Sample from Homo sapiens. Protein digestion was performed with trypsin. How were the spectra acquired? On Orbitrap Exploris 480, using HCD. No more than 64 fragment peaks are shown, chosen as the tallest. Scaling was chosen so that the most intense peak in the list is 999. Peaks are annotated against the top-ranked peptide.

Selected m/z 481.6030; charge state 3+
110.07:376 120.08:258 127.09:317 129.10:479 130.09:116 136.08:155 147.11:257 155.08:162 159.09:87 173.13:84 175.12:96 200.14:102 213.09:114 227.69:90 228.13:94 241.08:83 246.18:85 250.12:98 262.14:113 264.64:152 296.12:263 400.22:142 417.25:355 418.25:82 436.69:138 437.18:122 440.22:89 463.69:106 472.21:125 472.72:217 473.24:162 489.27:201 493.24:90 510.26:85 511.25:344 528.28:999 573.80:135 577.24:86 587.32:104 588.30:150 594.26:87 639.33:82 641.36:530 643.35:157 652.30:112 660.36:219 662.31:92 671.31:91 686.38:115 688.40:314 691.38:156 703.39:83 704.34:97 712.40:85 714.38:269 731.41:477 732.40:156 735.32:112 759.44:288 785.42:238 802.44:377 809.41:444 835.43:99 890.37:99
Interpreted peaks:
147.11: y1
262.14: y2
489.27: y4
660.36: y5
731.41: y6
802.44: y7
200.14: b2
400.22: b4
528.28: b5
264.64: b5++
641.36: b6
712.40: b7
129.10: y1-H2O
130.09: y1-NH3
643.35: y5-NH3
714.38: y6-NH3
785.42: y7-NH3
510.26: b5-H2O
511.25: b5-NH3
228.13: internal NL
Proposed peptide: KAEAQIAAK[Carbamyl]NLDK (confidence 0.90)
Elemental formula: C61H107N19O21
Calculated mass: 1441.7889 Da
Error: -1.2 ppm
Cleavages seen: 9 of 12
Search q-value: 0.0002
Protein match: Aspartate aminotransferase, mitochondrial (GOT2, P00505)
Organism: Homo sapiens